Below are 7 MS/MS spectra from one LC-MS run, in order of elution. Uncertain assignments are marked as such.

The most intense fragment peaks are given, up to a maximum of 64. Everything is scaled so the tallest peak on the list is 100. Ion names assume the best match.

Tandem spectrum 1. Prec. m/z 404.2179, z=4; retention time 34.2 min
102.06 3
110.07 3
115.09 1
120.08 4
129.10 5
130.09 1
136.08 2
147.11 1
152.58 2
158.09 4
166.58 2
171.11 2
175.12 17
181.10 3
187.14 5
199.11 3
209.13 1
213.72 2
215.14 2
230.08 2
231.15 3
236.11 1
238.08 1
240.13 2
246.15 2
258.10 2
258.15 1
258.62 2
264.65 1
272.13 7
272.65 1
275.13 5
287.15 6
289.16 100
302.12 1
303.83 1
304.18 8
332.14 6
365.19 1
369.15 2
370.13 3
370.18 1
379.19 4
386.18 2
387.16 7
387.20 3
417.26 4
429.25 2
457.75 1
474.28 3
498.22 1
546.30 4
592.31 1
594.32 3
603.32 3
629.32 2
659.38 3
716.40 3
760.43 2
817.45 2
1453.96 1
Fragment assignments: y1 175.12, y4 417.26, y4^2+ 209.13, y5 546.30, y6 659.38, y7 760.43, y8^2+ 429.25, b2 332.14, b2^2+ 166.58, b4^2+ 258.62, b5 629.32, b6^2+ 379.19, y1-NH3 158.09, y5-H2O^2+ 264.65, b4-H2O 498.22, b6-H2O^2+ 370.18, immonium E 102.06, immonium H 110.07
Proposed peptide: HH[+57.0215]PSIQPTLEGGKR (prob. 0.25) / [+57.0215]-HHPSIQPTLEGGKR (prob. 0.25) / H[+57.0215]HPSIQPTLEGGKR (prob. 0.20)

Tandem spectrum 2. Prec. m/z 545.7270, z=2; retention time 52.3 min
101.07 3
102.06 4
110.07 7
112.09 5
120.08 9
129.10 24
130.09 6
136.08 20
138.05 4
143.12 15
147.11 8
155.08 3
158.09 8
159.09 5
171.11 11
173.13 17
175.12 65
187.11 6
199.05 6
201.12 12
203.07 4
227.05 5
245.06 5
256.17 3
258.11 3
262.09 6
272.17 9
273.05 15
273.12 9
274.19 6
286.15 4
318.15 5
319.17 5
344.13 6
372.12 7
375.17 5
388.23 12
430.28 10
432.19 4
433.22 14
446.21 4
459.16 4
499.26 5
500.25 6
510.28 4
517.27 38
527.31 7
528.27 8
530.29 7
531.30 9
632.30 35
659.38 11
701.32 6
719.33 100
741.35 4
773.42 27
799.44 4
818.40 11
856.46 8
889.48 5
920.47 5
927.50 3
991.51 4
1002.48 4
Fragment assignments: y1 175.12, y2 274.19, y3 388.23, y4 517.27, y5 632.30, y6 719.33, y7 818.40, b2 273.05, b3 372.12, b4 459.16, y1-NH3 158.09, y4-H2O 499.26, y6-H2O 701.32, a2 245.06, a3 344.13, internal-VS 187.11, internal-SD 203.07, immonium E 102.06, immonium R-NH3 112.09
Proposed peptide: C[+39.9949]EVSDENVR (prob. 0.75)

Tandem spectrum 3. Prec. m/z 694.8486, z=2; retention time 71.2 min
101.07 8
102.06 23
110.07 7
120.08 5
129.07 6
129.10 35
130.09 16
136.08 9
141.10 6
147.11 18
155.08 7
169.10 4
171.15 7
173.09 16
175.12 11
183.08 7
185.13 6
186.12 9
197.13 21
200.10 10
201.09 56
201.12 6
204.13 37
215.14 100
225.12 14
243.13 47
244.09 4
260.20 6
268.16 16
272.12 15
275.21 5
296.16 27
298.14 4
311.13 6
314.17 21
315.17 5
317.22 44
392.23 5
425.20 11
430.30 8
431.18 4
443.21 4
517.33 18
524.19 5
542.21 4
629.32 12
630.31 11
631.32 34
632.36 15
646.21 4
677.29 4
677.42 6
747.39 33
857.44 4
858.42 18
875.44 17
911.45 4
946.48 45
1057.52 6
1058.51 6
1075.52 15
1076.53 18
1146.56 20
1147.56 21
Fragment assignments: no assignments
Proposed peptide: no reliable match

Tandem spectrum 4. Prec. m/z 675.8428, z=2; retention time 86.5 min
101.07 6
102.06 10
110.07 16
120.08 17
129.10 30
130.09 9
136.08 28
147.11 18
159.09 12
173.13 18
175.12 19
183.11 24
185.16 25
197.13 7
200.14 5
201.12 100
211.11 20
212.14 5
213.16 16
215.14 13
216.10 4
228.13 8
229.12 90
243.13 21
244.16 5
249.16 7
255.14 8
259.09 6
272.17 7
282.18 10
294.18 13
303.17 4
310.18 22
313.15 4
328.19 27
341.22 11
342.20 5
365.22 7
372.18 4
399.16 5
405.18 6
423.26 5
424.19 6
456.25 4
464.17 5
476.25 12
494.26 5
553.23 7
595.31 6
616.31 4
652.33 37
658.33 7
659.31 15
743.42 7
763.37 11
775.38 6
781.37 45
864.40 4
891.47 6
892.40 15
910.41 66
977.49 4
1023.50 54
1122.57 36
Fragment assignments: y1 147.11, y2 294.18, y3 365.22, y4 494.26, y5 595.31, y6 652.33, y7 781.37, y8 910.41, y9 1023.50, y10 1122.57, b2 229.12, b3 328.19, y1-H2O 129.10, y1-NH3 130.09, y4-H2O 476.25, y7-H2O 763.37, y8-H2O 892.40, b2-H2O 211.11, b3-H2O 310.18, b4-H2O 423.26, a1 102.06, a2 201.12, internal-VL-CO 185.16, internal-VL 213.16, internal-LE-CO 215.14, internal-LE 243.13, internal-EE 259.09, internal-VLE 342.20, internal-LEE 372.18, immonium F 120.08
Proposed peptide: EVVLEEGTT[+27.9949]AFK (prob. 0.85)
Modified residues: formylation on T9; Precursor error: -0.3 ppm; Matched intensity: 72%; Order not shown by the fragments: E1-V2

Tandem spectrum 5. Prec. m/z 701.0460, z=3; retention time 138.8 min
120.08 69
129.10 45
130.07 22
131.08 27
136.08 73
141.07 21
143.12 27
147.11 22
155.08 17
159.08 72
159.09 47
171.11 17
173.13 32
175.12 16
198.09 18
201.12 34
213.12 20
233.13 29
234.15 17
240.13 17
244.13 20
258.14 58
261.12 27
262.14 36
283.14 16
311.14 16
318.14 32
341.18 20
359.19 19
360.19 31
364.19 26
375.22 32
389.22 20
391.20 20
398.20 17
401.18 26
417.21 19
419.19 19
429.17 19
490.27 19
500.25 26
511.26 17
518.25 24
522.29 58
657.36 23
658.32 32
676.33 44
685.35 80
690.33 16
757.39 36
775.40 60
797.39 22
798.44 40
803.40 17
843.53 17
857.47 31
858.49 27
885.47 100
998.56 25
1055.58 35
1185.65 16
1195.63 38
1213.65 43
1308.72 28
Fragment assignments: no assignments
Proposed peptide: none found

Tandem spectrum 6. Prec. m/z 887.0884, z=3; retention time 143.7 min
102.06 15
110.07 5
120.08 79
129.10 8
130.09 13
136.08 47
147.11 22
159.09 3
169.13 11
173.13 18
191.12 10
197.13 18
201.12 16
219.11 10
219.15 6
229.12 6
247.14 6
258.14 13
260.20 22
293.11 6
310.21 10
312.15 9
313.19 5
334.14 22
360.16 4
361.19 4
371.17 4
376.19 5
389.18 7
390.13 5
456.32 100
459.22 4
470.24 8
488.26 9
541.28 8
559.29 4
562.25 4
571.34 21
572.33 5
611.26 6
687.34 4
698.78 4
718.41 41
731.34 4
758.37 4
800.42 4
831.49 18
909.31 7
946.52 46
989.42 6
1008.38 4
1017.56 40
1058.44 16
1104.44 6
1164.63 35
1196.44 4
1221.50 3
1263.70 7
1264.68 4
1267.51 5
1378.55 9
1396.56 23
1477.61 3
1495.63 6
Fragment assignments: y1 147.11, y2 260.20, y4 456.32, y5 571.34, y6 718.41, y7 831.49, y8 946.52, y9 1017.56, y10 1164.63, y11 1263.70, b2 201.12, b3 258.14, b4 389.18, b5 488.26, b6 559.29, b8 731.34, b10 989.42, b12 1267.51, b13 1396.56, b14 1495.63, y1-H2O 129.10, y1-NH3 130.09, b4-H2O 371.17, b5-H2O 470.24, b6-H2O 541.28, b13-H2O 1378.55, b14-H2O 1477.61, a2 173.13, a4 361.19, internal-PV-CO 169.13, internal-FA-CO 191.12, internal-PV 197.13, internal-FA 219.11, internal-VF-CO 219.15, internal-EV 229.12, internal-VF 247.14, internal-YE 293.11, internal-PVI 310.21, internal-DPV 312.15, internal-FAD 334.14, internal-FDP 360.16, internal-EVF 376.19, internal-FDPV 459.22, immonium E 102.06, immonium F 120.08, immonium Y 136.08
Proposed peptide: TVGMVAGDEES[+27.9949]YEVFADLFDPVIK (prob. 0.80)

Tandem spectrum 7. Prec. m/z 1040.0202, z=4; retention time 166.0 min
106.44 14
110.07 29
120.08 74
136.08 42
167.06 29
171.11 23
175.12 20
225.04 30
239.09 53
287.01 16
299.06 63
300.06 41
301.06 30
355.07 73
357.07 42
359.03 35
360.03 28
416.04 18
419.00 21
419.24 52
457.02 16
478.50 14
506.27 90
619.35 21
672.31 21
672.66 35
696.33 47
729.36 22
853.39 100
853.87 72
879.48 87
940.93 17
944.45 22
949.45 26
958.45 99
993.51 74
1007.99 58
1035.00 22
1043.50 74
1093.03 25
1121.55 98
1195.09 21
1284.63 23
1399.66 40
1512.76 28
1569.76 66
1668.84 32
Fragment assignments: y1 175.12, y3 419.24, y4 506.27, y5 619.35, y7 879.48, y8 993.51, y9 1121.55, y10 1284.63, y11 1399.66, y12 1512.76, y13 1569.76, y14 1668.84, b15^2+ 853.39, b17^2+ 958.45, b18^2+ 1007.99, b18^3+ 672.31, b19^2+ 1043.50, b20^2+ 1093.03, b22^2+ 1195.09, b17-H2O^2+ 949.45, b19-NH3^2+ 1035.00, internal-VA 171.11, immonium H 110.07, immonium F 120.08, immonium Y 136.08
Proposed peptide: HTYGGSFLYHLNEGEPLVAVGFVVGLDYQNPYLSPFR as its M+1 isotope (prob. 0.99)
Modified residues: none; Matched intensity: 63%; Order not shown by the fragments: H1-E15, P16-L17, G21-F22, P31-Y32, P35-F36

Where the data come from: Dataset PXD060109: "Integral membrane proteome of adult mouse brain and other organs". The biological source of the sample is Mus musculus. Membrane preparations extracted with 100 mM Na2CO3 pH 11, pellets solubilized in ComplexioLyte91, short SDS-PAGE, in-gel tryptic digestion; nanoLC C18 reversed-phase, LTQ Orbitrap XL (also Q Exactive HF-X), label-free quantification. Sample details: genotype: wild type; material: heart; extract: integral membrane fraction (carbonate-extracted); time: adult. Cleavage enzyme: trypsin.